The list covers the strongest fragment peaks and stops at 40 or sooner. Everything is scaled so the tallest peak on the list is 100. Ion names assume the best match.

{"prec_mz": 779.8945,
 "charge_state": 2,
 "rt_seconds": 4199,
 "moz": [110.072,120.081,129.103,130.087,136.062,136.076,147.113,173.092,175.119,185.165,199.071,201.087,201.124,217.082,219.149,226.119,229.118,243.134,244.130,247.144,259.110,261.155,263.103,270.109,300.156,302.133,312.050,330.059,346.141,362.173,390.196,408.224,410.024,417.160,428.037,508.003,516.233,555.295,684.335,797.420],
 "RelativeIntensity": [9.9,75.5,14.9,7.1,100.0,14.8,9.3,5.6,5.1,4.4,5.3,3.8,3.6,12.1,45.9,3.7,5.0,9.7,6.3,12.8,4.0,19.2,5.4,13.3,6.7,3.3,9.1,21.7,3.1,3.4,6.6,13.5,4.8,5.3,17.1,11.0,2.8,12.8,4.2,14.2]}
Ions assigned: immonium F (120.081); y1-H2O (129.103); y1-NH3 (130.087); y1 (147.113); int(TA) (173.092); int(DT-H2O) (199.071); int(AE) (201.087); int(EV-CO) (201.124); int(DT) (217.082); a2 (219.149); int(EV) (229.118); int(IE) (243.134); y2-NH3 (244.130); b2 (247.144); y2 (261.155); int(FD) (263.103); int(AEV) (300.156); int(TAE) (302.133); b3 (362.173); y3 (408.224); int(DTAE) (417.160); y4 (555.295); y5 (684.335); y6 (797.420)
Proposed sequence: VFDTAEVIEFFNK - 0.99
Modified residues: none
Monoisotopic mass: 1557.7715 Da
Mass error: +1.9 ppm
Explained intensity: 57%
Cleavages seen: 8 of 12
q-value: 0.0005

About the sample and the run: Protein cleavage by trypsin.